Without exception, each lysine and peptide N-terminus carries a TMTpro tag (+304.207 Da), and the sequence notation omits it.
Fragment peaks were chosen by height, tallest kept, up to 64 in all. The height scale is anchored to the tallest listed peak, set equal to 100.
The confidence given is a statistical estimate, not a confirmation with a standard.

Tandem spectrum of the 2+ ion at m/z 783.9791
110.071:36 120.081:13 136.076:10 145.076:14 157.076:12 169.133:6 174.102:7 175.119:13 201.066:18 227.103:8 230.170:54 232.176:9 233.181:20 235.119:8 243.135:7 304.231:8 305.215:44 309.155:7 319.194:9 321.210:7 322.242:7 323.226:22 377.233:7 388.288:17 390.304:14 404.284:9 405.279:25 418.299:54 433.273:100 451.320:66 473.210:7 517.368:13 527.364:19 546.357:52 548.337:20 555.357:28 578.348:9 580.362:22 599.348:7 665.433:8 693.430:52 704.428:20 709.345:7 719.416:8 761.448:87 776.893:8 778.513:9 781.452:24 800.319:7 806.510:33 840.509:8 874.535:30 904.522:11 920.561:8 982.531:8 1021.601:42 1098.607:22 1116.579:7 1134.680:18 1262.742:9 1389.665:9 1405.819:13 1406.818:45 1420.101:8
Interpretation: QIFLGGVD[Dehydrated]K
Est. probability: 0.90
Runners-up: -
Modifications: dehydration on D8
Calculated mass: 1565.9427 Da
Share of listed intensity explained: 48%
Species: Mus musculus
Order not fixed by the main ion series: none
Labelled peaks:
120.081,F immonium
305.215,whole tag
405.279,a1
433.273,b1
451.320,y1
546.357,b2
548.337,y2
665.433,a3
693.430,b3
704.428,y4
761.448,y5
778.513,a4
806.510,b4
874.535,y6
920.561,b6
1021.601,y7
1134.680,y8

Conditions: The sample comes from Mus musculus. Digested with trypsin. Acquired on Orbitrap Fusion Lumos.